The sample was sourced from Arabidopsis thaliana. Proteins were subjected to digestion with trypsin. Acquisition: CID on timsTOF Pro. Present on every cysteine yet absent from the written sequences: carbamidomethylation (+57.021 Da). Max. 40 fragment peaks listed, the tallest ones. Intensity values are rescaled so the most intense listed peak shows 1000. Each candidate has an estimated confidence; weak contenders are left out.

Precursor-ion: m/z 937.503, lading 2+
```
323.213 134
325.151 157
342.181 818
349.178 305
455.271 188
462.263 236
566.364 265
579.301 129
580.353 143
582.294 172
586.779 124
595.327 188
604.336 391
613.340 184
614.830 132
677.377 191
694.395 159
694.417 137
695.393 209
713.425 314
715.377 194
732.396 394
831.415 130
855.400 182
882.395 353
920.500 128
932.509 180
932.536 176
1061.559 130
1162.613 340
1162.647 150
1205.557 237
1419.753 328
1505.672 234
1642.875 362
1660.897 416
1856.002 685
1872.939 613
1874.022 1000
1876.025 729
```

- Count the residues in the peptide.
  It has 18 residues.

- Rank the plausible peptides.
    VNQIGTVTESIQAALDSK (prob. 99%)

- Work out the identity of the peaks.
  325.151 is b3-NH3 | 342.181 is b3 | 349.178 is y3 | 455.271 is b4 | 462.263 is y4 | 595.327 is b6-H2O | 604.336 is y6 | 613.340 is b6 | 694.395 is b7-H2O | 715.377 is y7-NH3 | 732.396 is y7 | 932.509 is y9 | 1061.559 is y10 | 1162.613 is y11 | 1419.753 is y14 | 1642.875 is y16-H2O | 1660.897 is y16 | 1874.022 is precursor